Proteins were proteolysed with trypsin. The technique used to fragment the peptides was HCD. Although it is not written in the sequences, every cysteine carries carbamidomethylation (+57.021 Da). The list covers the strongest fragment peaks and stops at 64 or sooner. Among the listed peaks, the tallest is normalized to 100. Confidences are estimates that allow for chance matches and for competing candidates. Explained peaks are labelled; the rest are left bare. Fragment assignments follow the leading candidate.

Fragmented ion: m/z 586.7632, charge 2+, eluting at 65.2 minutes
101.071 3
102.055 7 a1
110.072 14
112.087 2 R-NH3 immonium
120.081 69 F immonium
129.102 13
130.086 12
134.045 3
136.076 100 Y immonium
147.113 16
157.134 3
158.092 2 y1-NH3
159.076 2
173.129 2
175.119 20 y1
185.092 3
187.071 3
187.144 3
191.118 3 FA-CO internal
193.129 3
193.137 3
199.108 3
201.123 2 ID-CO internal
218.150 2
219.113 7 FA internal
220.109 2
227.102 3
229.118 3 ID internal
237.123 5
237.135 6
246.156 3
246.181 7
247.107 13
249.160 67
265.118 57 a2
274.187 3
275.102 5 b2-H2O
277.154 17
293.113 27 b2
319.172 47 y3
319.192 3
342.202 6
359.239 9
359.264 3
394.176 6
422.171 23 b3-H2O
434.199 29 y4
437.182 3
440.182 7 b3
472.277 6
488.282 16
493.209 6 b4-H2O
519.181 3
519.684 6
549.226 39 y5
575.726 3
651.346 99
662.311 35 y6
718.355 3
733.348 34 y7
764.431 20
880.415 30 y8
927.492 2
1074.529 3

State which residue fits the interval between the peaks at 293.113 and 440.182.
A residue mass of 147.068, that of phenylalanine (F), matches the observed gap of 147.069.

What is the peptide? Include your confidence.
1. EYFAIDN(deam)SGR	99%

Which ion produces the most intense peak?
Assignment for m/z 136.076: Y immonium, i.e. the immonium ion of tyrosine.

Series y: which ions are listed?
y1, y3, y4, y5, y6, y7 and y8.

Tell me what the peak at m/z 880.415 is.
The peak at m/z 880.415 is assigned to y8, which represents the last 8 residues (FAIDNSGR), charge 1+.

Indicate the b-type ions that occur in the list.
b2 and b3.